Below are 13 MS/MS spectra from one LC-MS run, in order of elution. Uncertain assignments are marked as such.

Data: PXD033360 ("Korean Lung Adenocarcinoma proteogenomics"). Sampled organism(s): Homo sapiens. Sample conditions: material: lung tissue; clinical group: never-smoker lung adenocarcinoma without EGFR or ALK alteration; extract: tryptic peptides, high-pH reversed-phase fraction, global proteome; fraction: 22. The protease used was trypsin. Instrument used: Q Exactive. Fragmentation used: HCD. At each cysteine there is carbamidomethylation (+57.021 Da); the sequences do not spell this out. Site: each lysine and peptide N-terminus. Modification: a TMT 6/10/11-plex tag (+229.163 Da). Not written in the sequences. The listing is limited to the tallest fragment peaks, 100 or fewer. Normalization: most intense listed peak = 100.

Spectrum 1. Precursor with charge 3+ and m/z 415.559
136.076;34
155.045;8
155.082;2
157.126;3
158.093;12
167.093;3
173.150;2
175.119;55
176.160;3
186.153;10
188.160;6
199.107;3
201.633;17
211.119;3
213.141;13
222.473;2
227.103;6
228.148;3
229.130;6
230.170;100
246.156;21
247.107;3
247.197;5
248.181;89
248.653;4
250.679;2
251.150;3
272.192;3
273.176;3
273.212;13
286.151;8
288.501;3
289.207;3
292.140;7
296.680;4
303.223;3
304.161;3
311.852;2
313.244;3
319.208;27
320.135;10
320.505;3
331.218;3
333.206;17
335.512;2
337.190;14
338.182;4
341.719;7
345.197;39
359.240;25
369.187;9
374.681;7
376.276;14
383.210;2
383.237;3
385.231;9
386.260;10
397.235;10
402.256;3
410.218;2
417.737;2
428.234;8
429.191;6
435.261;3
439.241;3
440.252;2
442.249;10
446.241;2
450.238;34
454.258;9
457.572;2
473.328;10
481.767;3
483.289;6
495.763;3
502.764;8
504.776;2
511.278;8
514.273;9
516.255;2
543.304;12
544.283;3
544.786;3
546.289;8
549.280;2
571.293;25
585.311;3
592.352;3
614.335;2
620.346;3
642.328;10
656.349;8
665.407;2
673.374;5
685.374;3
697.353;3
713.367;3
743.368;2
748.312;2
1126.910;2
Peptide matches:
1) DPEAAEARR with an M+1 precursor, very strong
Mods: only the fixed ones
Peak labels:
  175.119 y1+
  331.218 y2+
  402.256 y3+
  201.633 y3++
  673.374 y6+
  337.190 y6++
  450.238 y8++
  345.197 b1+
  442.249 b2+
  571.293 b3+
  642.328 b4+
  713.367 b5+
  158.093 y1-NH3+
  385.231 y3-NH3+
  514.273 y4-NH3+
  585.311 y5-NH3+
  656.349 y6-NH3+
  614.335 a4+
  685.374 a5+
  230.170 cleaved tag

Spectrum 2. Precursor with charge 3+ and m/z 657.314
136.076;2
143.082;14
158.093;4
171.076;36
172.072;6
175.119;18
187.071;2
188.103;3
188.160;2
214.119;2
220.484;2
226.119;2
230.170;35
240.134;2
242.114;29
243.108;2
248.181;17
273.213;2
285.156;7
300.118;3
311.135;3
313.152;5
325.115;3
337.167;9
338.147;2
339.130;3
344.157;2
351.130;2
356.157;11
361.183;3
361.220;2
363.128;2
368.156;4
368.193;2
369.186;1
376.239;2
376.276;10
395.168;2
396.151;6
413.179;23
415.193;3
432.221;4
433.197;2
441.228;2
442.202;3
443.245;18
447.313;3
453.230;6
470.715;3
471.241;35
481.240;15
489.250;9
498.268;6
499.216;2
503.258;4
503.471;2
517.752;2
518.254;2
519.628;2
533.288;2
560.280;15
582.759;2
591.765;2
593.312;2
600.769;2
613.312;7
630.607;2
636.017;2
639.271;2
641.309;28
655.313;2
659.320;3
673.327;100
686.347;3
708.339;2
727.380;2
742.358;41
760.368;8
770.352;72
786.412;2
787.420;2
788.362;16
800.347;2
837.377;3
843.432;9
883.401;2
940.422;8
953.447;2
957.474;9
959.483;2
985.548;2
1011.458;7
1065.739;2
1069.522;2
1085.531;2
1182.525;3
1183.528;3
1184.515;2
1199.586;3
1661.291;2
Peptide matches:
1) DGSP[+15.9949]GEPGANGLP[+15.9949]GAAGER, weak
Peak labels:
  175.119 y1+
  361.183 y3+
  432.221 y4+
  503.258 y5+
  560.280 y6+
  673.327 y7+
  337.167 y7++
  786.412 y8+
  843.432 y9+
  957.474 y10+
  1085.531 y12+
  489.250 b3+
  659.320 b5+
  788.362 b6+
  158.093 y1-NH3+
  344.157 y3-NH3+
  415.193 y4-NH3+
  655.313 y7-H2O+
  471.241 b3-H2O+
  641.309 b5-H2O+
  770.352 b6-H2O+
  760.368 a6+
  143.082 int(AA)
  171.076 int(P[+15.9949]G)
  172.072 int(NG)
  187.071 int(GE)
  226.119 int(PGA)
  242.114 int(P[+15.9949]GA)
  243.108 int(GAN)
  285.156 int(NGL)
  300.118 int(P[+15.9949]GE)
  313.152 int(P[+15.9949]GAA)
  499.216 int(P[+15.9949]GAAGE)
  230.170 cleaved tag

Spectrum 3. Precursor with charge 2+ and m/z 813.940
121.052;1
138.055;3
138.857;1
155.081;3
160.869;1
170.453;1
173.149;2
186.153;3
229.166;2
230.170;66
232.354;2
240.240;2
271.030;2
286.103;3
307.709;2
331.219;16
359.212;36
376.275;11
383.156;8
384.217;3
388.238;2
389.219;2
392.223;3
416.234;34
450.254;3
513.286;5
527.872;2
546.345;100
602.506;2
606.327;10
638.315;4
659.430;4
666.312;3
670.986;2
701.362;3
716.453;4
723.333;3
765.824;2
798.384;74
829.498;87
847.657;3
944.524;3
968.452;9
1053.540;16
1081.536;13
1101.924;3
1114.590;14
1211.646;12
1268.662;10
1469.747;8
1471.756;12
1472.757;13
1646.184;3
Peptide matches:
1) EGPP[+15.9949]GDP[+15.9949]GLP[+15.9949]GK, moderate
Peak labels:
  376.275 y1+
  546.345 y3+
  659.430 y4+
  716.453 y5+
  829.498 y6+
  944.524 y7+
  1114.590 y9+
  1211.646 y10+
  606.327 y10++
  1268.662 y11+
  359.212 b1+
  416.234 b2+
  513.286 b3+
  798.384 b6+
  968.452 b8+
  1081.536 b9+
  331.219 a1+
  388.238 a2+
  1053.540 a9+
  155.081 int(GP)
  286.103 int(P[+15.9949]GD)
  383.156 int(PP[+15.9949]GD)
  230.170 cleaved tag

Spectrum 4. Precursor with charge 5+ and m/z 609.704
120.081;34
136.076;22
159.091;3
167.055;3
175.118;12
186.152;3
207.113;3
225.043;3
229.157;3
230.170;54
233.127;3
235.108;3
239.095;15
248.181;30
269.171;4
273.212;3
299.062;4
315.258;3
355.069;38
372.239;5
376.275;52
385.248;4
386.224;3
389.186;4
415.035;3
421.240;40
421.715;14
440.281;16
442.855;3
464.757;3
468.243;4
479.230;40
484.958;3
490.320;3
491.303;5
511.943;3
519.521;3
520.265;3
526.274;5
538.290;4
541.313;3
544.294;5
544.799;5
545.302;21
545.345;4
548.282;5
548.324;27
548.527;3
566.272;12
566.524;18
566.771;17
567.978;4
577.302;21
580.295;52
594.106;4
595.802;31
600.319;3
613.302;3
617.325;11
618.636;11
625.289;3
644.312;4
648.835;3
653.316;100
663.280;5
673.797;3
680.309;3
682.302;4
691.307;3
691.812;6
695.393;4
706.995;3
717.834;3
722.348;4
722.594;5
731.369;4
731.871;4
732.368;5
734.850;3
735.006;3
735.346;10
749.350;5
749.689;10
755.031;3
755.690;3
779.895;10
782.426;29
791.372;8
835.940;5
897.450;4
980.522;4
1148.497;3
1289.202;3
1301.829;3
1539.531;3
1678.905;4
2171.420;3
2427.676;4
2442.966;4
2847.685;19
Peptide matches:
1) ARPATDSFDDYPPRRGDDSFGDK with an M+1 precursor, very strong
Mods: only the fixed ones
Peak labels:
  376.275 y1+
  491.303 y2+
  548.324 y3+
  695.393 y4+
  782.426 y5+
  897.450 y6+
  613.302 y9++
  580.295 y13+++
  618.636 y14+++
  735.006 y17+++
  229.157 b2++
  421.240 b6++
  464.757 b7++
  538.290 b8++
  595.802 b9++
  653.316 b10++
  734.850 b11++
  731.369 y11-NH3++
  779.895 y12-NH3++
  440.281 b2-NH3+
  269.171 b3-NH3++
  644.312 b10-H2O++
  273.212 a1+
  207.113 int(SF-CO)
  235.108 int(SF)
  120.081 imm F
  136.076 imm Y
  230.170 cleaved tag
  731.871 y11-NH3++ isotope
  732.368 y11-NH3++ 2nd isotope
  735.346 y17+++ isotope

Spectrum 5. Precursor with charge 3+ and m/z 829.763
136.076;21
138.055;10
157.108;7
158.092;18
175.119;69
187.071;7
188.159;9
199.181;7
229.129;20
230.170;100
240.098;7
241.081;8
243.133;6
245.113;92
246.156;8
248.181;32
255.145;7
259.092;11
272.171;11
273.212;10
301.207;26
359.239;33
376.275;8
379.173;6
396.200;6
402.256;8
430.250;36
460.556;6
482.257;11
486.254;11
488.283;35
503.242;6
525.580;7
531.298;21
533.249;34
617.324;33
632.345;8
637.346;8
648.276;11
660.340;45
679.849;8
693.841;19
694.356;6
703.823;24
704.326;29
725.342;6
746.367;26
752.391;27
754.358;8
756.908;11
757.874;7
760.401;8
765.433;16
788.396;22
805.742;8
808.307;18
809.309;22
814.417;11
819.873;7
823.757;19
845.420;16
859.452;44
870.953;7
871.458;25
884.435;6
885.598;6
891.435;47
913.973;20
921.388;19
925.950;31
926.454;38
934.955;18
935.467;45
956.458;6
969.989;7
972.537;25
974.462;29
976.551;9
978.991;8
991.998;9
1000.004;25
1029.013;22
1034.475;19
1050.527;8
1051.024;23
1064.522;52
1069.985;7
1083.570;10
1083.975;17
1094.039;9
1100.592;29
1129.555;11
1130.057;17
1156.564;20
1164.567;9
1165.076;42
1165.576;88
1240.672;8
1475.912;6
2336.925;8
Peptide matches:
1) AETEQGEQQRQLLEEELAR with an M+1 precursor, very strong
Mods: only the fixed ones
Peak labels:
  175.119 y1+
  246.156 y2+
  359.239 y3+
  488.283 y4+
  617.324 y5+
  746.367 y6+
  859.452 y7+
  972.537 y8+
  1100.592 y9+
  756.908 y12++
  913.973 y15++
  1029.013 y17++
  301.207 b1+
  430.250 b2+
  531.298 b3+
  660.340 b4+
  788.396 b5+
  845.420 b6+
  974.462 b7+
  693.841 b10++
  757.874 b11++
  814.417 b12++
  870.953 b13++
  1000.004 b15++
  1064.522 b16++
  157.108 y1-H2O+
  158.092 y1-NH3+
  229.129 y2-NH3+
  1083.570 y9-NH3+
  969.989 y16-NH3++
  956.458 b7-H2O+
  273.212 a1+
  402.256 a2+
  632.345 a4+
  760.401 a5+
  823.757 parent-NH3+++
  187.071 int(GE)
  241.081 int(EE-H2O)
  243.133 int(LE)
  259.092 int(EE)
  230.170 cleaved tag
  871.458 b13++ isotope

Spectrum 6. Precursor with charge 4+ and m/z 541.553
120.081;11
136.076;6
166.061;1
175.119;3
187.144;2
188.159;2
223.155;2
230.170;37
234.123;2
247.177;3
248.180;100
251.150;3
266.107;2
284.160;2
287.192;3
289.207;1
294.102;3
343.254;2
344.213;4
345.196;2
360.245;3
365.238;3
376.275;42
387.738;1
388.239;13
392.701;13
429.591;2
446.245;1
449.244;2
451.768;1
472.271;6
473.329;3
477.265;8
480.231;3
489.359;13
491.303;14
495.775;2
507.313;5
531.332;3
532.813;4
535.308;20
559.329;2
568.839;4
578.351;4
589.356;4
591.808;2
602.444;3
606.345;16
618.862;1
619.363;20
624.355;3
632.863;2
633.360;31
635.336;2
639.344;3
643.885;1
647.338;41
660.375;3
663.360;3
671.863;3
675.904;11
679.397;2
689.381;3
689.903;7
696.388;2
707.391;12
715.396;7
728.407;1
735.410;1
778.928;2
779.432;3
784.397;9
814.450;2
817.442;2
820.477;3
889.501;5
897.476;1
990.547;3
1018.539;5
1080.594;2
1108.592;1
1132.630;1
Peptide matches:
1) GTVCHRTGVQPHEPK with an M+2 precursor, strong
Mods: only the fixed ones
Peak labels:
  376.275 y1+
  473.329 y2+
  287.192 b1+
  388.239 b2+
  647.338 b4+
  784.397 b5+
  392.701 b5++
  360.245 a2+
  230.170 cleaved tag

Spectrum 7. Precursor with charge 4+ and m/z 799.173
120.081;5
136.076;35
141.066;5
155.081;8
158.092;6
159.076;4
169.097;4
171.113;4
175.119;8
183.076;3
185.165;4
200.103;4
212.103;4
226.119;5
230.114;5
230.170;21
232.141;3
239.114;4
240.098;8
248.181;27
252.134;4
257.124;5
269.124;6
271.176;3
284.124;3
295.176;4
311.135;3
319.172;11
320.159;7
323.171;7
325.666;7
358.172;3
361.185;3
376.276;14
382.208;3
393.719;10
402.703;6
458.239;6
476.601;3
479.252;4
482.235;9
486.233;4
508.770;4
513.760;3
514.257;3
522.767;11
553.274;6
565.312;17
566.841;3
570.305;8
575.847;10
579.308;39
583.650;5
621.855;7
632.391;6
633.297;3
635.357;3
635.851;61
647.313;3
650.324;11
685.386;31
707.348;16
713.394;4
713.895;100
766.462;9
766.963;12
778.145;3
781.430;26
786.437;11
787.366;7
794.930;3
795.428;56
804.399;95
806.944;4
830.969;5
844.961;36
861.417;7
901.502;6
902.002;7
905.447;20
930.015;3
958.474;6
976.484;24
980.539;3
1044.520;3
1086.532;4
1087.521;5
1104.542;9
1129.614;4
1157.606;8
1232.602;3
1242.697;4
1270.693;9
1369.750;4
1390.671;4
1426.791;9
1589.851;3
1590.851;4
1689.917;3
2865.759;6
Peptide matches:
1) GERVDGNSLIVGYVIGTQQATPGPAYSGR with an M+2 precursor, very strong
Mods: only the fixed ones
Peak labels:
  175.119 y1+
  232.141 y2+
  319.172 y3+
  482.235 y4+
  553.274 y5+
  650.324 y6+
  325.666 y6++
  707.348 y7+
  804.399 y8+
  402.703 y8++
  905.447 y9+
  976.484 y10+
  1104.542 y11+
  1232.602 y12+
  1390.671 y14+
  786.437 b5+
  393.719 b5++
  479.252 b7++
  1044.520 b8+
  522.767 b8++
  1157.606 b9+
  579.308 b9++
  1270.693 b10+
  635.851 b10++
  685.386 b11++
  1426.791 b12+
  713.895 b12++
  1589.851 b13+
  795.428 b13++
  844.961 b14++
  901.502 b15++
  930.015 b16++
  980.539 b17++
  158.092 y1-NH3+
  633.297 y6-NH3+
  787.366 y8-NH3+
  958.474 y10-H2O+
  1086.532 y11-H2O+
  1087.521 y11-NH3+
  513.760 b8-H2O++
  514.257 b8-NH3++
  570.305 b9-H2O++
  1129.614 a9+
  1242.697 a10+
  141.066 int(GT-H2O)
  155.081 int(PG)
  159.076 int(GT)
  169.097 int(PA)
  171.113 int(IG)
  200.103 int(QA)
  212.103 int(TQ-H2O)
  226.119 int(GPA)
  230.114 int(TQ)
  252.134 int(PGP)
  257.124 int(QQ)
  320.159 int(VGY)
  323.171 int(PGPA)
  358.172 int(TQQ)
  486.233 int(PGPAY)
  136.076 imm Y
  230.170 cleaved tag
  902.002 b15++ isotope
  1590.851 b13+ isotope

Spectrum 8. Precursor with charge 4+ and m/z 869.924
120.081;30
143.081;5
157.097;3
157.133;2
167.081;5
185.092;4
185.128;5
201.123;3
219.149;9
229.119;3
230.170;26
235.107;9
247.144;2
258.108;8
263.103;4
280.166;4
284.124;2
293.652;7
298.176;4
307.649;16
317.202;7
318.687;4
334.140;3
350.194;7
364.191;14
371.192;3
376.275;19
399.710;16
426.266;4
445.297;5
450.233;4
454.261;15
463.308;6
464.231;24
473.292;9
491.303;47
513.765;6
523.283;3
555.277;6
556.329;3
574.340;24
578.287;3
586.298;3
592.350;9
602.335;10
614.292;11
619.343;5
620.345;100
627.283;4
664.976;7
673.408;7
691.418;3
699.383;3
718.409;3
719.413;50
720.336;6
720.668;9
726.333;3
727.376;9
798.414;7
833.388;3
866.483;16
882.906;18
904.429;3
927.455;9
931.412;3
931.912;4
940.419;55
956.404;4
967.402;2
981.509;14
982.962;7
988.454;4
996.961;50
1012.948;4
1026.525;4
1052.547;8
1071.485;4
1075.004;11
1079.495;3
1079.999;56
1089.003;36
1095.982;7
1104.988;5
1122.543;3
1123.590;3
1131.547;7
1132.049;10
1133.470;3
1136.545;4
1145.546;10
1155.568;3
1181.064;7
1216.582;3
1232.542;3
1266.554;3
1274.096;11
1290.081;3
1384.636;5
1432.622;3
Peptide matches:
1) SHCIAEVENDEM[+15.9949]PADLPSLAADFVES[+27.9949]K, moderate
2) SHCIAEVENDEMP[+15.9949]ADLPSLAADFVES[+27.9949]K, very weak
3) SHCIAEVENDEMPADLP[+15.9949]SLAADFVES[+27.9949]K, very weak
Peak labels under the best match:
  376.275 y1+
  491.303 y2+
  620.345 y3+
  719.413 y4+
  866.483 y5+
  981.509 y6+
  1052.547 y7+
  1123.590 y8+
  317.202 b1+
  454.261 b2+
  614.292 b3+
  307.649 b3++
  727.376 b4+
  364.191 b4++
  798.414 b5+
  399.710 b5++
  927.455 b6+
  464.231 b6++
  1026.525 b7+
  513.765 b7++
  1155.568 b8+
  578.287 b8++
  1384.636 b10+
  473.292 y2-H2O+
  602.335 y3-H2O+
  426.266 a2+
  586.298 a3+
  699.383 a4+
  143.081 int(AA)
  157.097 int(PS-CO)
  157.133 int(IA-CO)
  167.081 int(PS-H2O)
  185.092 int(PS)
  185.128 int(IA)
  201.123 int(SL)
  219.149 int(FV-CO)
  229.119 int(EV)
  235.107 int(DF-CO)
  247.144 int(FV)
  258.108 int(AAD)
  263.103 int(DF)
  280.166 int(LPS-H2O)
  284.124 int(PAD)
  298.176 int(LPS)
  334.140 int(ADF)
  371.192 int(LAAD)
  555.277 int(PSLAAD)
  120.081 imm F
  230.170 cleaved tag

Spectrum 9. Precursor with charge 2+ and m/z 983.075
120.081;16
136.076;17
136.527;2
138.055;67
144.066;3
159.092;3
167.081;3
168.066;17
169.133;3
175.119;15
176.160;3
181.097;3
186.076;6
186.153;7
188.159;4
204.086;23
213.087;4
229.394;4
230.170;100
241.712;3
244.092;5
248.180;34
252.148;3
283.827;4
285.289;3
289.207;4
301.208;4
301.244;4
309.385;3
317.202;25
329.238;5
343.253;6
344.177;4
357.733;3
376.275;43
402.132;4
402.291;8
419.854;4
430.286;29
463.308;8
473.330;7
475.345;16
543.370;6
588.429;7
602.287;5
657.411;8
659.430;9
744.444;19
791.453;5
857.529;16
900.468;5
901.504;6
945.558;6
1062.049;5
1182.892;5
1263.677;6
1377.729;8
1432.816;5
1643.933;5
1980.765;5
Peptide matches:
1) SILNSLYNENLVK, very strong
Mods: only the fixed ones
Peak labels:
  376.275 y1+
  475.345 y2+
  588.429 y3+
  945.558 y6+
  317.202 b1+
  430.286 b2+
  543.370 b3+
  657.411 b4+
  744.444 b5+
  857.529 b6+
  1263.677 b9+
  1377.729 b10+
  289.207 a1+
  402.291 a2+
  136.076 imm Y
  230.170 cleaved tag

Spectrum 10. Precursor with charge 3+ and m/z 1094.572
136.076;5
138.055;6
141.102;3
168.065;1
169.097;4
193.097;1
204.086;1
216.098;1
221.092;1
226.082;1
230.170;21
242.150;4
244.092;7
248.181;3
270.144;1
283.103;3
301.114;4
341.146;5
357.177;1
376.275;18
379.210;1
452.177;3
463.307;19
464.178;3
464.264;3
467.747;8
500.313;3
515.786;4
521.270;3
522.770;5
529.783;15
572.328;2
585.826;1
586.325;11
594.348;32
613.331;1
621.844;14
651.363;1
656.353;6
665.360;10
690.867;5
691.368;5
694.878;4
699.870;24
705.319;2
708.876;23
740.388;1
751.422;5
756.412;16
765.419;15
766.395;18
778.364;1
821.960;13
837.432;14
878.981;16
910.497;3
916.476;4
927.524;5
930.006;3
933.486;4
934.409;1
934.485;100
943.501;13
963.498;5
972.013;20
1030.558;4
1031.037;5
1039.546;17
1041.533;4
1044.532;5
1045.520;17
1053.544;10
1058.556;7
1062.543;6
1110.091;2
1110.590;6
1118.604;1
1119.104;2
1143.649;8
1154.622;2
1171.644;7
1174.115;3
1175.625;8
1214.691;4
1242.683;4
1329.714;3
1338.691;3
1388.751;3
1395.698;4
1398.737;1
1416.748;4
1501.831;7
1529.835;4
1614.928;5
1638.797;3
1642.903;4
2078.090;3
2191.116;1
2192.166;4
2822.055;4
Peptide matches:
1) NRQEGLMIASSLLNEGYLQPAGDMSK with an M+1 precursor, very strong
Mods: only the fixed ones
Peak labels:
  376.275 y1+
  463.307 y2+
  594.348 y3+
  766.395 y5+
  837.432 y6+
  934.485 y7+
  467.747 y7++
  1062.543 y8+
  1175.625 y9+
  1338.691 y10+
  1638.797 y13+
  500.313 b2+
  379.210 b4++
  927.524 b6+
  464.264 b6++
  1058.556 b7+
  529.783 b7++
  1171.644 b8+
  586.325 b8++
  1242.683 b9+
  621.844 b9++
  1329.714 b10+
  665.360 b10++
  1416.748 b11+
  708.876 b11++
  1529.835 b12+
  765.419 b12++
  1642.903 b13+
  821.960 b13++
  878.981 b14++
  943.501 b15++
  972.013 b16++
  1053.544 b17++
  1110.091 b18++
  1174.115 b19++
  691.368 y4-H2O+
  916.476 y7-H2O+
  1044.532 y8-H2O+
  1045.520 y8-NH3+
  522.770 y8-H2O++
  242.150 b2-NH3++
  740.388 b4-NH3+
  910.497 b6-NH3+
  1041.533 b7-NH3+
  521.270 b7-NH3++
  1154.622 b8-NH3+
  613.331 b9-NH3++
  656.353 b10-H2O++
  1398.737 b11-H2O+
  699.870 b11-H2O++
  756.412 b12-H2O++
  963.498 b16-NH3++
  1030.558 a7+
  1143.649 a8+
  1214.691 a9+
  1388.751 a11+
  1501.831 a12+
  141.102 int(PA-CO)
  169.097 int(PA)
  193.097 int(GY-CO)
  216.098 int(NE-CO)
  221.092 int(GY)
  226.082 int(NE-H2O)
  244.092 int(NE)
  283.103 int(NEG-H2O)
  301.114 int(NEG)
  341.146 int(PAGD)
  357.177 int(LNE)
  464.178 int(NEGY)
  136.076 imm Y
  230.170 cleaved tag
  1110.590 b18++ isotope

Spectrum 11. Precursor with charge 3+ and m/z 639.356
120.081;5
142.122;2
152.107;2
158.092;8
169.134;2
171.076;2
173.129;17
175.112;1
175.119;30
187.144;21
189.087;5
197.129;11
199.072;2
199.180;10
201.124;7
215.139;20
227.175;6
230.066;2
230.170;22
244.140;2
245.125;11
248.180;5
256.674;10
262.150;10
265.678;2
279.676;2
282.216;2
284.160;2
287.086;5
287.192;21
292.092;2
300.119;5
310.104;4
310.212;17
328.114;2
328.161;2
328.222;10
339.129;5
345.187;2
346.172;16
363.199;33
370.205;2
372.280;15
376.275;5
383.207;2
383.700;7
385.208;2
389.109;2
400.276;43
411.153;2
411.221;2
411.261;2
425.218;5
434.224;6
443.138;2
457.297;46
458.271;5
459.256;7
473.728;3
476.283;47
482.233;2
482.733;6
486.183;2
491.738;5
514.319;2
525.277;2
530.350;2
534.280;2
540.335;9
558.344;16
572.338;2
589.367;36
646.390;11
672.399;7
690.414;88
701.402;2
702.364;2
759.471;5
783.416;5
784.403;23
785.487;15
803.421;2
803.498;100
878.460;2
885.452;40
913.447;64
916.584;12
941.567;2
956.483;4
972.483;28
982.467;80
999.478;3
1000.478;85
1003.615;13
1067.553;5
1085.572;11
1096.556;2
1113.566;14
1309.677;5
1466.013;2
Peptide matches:
1) GLGTD[-18.0106]EESILTLLTSR, weak
2) GLGTDE[-18.0106]ESILTLLTSR, very weak
Peak labels under the best match:
  175.119 y1+
  262.150 y2+
  363.199 y3+
  476.283 y4+
  589.367 y5+
  690.414 y6+
  803.498 y7+
  916.584 y8+
  1003.615 y9+
  287.192 b1+
  400.276 b2+
  457.297 b3+
  558.344 b4+
  784.403 b6+
  913.447 b7+
  1000.478 b8+
  1113.566 b9+
  158.092 y1-NH3+
  244.140 y2-H2O+
  245.125 y2-NH3+
  345.187 y3-H2O+
  346.172 y3-NH3+
  458.271 y4-H2O+
  459.256 y4-NH3+
  572.338 y5-NH3+
  672.399 y6-H2O+
  785.487 y7-H2O+
  540.335 b4-H2O+
  982.467 b8-H2O+
  1309.677 b11-H2O+
  372.280 a2+
  530.350 a4+
  885.452 a7+
  972.483 a8+
  1085.572 a9+
  171.076 int(TD[-18.0106]-CO)
  173.129 int(SI-CO)
  187.144 int(LT-CO)
  189.087 int(TS)
  197.129 int(LT-H2O)
  199.072 int(TD[-18.0106])
  199.180 int(IL-CO)
  201.124 int(SI)
  215.139 int(LT)
  227.175 int(IL)
  310.104 int(TD[-18.0106]E-H2O)
  310.212 int(ILT-H2O)
  328.114 int(TD[-18.0106]E)
  328.222 int(ILT)
  443.138 int(D[-18.0106]EES)
  230.170 cleaved tag

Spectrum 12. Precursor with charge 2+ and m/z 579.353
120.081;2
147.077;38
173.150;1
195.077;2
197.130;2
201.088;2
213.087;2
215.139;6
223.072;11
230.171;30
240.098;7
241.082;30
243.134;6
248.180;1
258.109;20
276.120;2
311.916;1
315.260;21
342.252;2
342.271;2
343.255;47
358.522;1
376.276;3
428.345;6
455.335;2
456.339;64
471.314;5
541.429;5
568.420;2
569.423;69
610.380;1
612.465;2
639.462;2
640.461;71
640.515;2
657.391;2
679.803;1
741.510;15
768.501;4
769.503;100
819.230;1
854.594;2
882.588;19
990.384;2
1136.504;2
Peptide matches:
1) ILLAELEQ, very strong
Mods: only the fixed ones
Peak labels:
  147.077 y1+
  276.120 y2+
  343.255 b1+
  456.339 b2+
  569.423 b3+
  640.461 b4+
  769.503 b5+
  882.588 b6+
  258.109 y2-H2O+
  315.260 a1+
  428.345 a2+
  541.429 a3+
  612.465 a4+
  741.510 a5+
  854.594 a6+
  201.088 int(AE)
  215.139 int(EL-CO)
  243.134 int(EL)
  230.171 cleaved tag

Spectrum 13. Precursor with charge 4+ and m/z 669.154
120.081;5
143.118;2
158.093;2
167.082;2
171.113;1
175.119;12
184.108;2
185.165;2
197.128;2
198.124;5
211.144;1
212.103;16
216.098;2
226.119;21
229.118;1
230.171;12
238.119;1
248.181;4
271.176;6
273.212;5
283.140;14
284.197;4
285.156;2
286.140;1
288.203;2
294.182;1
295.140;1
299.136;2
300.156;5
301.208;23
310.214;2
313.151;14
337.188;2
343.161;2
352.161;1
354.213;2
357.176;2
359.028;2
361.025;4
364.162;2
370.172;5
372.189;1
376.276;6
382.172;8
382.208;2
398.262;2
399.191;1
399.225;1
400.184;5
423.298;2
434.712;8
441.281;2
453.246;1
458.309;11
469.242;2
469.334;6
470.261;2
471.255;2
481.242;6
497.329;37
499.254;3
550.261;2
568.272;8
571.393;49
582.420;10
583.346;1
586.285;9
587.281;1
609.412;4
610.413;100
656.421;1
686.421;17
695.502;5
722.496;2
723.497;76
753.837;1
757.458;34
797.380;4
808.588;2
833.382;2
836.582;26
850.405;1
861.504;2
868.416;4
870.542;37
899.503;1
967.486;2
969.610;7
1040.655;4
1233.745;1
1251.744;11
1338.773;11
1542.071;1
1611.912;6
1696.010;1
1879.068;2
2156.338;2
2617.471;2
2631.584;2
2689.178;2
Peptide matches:
1) APVIIIPQSSVSPNAVIADLGLIR with an M+1 precursor, very strong
Mods: only the fixed ones
Peak labels:
  175.119 y1+
  288.203 y2+
  458.309 y4+
  571.393 y5+
  686.421 y6+
  757.458 y7+
  870.542 y8+
  969.610 y9+
  1040.655 y10+
  1251.744 y12+
  1338.773 y13+
  1611.912 y16+
  301.208 b1+
  398.262 b2+
  497.329 b3+
  610.413 b4+
  723.497 b5+
  836.582 b6+
  158.093 y1-NH3+
  271.176 y2-NH3+
  441.281 y4-NH3+
  273.212 a1+
  469.334 a3+
  582.420 a4+
  695.502 a5+
  808.588 a6+
  143.118 int(AV-CO)
  171.113 int(AV)
  184.108 int(PN-CO)
  197.128 int(PV)
  198.124 int(PQ-CO)
  211.144 int(IP)
  212.103 int(PN)
  216.098 int(QS)
  226.119 int(PQ)
  229.118 int(DL)
  283.140 int(PNA)
  284.197 int(AVI)
  285.156 int(NAV)
  286.140 int(DLG)
  295.140 int(PQS-H2O)
  299.136 int(SPN)
  300.156 int(IAD)
  310.214 int(PVI)
  313.151 int(PQS)
  357.176 int(ADLG)
  370.172 int(SPNA)
  382.208 int(PNAV)
  399.225 int(VIAD)
  400.184 int(PQSS)
  423.298 int(PVII)
  499.254 int(PQSSV)
  586.285 int(PQSSVS)
  230.171 cleaved tag